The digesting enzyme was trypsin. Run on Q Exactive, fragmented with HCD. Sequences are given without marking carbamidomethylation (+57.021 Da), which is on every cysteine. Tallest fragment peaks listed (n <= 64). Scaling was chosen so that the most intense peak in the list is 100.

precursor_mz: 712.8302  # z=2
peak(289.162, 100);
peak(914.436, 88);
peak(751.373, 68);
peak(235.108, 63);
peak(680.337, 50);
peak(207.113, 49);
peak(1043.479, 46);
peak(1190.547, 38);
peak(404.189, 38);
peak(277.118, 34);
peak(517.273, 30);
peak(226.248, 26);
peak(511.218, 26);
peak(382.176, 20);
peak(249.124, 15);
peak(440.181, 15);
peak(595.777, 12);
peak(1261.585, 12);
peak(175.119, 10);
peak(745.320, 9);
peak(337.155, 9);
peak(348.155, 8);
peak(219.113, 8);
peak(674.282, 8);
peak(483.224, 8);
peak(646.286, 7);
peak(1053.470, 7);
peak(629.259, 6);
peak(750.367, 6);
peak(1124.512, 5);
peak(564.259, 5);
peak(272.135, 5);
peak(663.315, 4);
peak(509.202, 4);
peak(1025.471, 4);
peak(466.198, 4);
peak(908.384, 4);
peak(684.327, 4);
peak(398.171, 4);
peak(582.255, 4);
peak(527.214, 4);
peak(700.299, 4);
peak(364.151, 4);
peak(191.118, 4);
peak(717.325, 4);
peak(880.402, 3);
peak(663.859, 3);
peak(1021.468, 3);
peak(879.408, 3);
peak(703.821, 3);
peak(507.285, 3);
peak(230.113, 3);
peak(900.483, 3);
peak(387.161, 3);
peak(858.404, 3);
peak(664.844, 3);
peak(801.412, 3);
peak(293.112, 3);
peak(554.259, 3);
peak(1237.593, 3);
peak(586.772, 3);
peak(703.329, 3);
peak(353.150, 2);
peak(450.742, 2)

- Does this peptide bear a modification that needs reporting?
  Yes, it carries deamidation on N9.

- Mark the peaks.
  y1 +R 175.119, y2 +N 289.162, y3 +N[Deamidated] 404.189, y4 +L 517.273, y5 +Y 680.337, y6 +A 751.373, y7 +Y 914.436, y8 +E 1043.479, y9 +F 1190.547, y9++ 595.777, y10 +A 1261.585, b2 +YA 235.108, b3 +F 382.176, b4 +E 511.218, b5 +Y 674.282, b6 +A 745.320, b7 +Y 908.384, b8 +L 1021.468, y2-NH3 272.135, y3-NH3 387.161, y5-NH3 663.315, y8-H2O 1025.471, y9-H2O++ 586.772, a2 207.113, a4 483.224, a5 646.286, a6 717.325, parent-H2O++ 703.821, int(AF-CO) 191.118, int(AF) 219.113, int(FE-CO) 249.124, int(FE) 277.118, int(EY) 293.112, int(AFE) 348.155, int(EYA) 364.151, int(YAY) 398.171, int(FEY) 440.181, int(EYAY) 527.214

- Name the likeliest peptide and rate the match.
  #1 YAFEYAYLN[Deamidated]NR | 0.99

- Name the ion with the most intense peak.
  The peak at m/z 289.162 is y2: the last 2 residues (NR), charge 1+.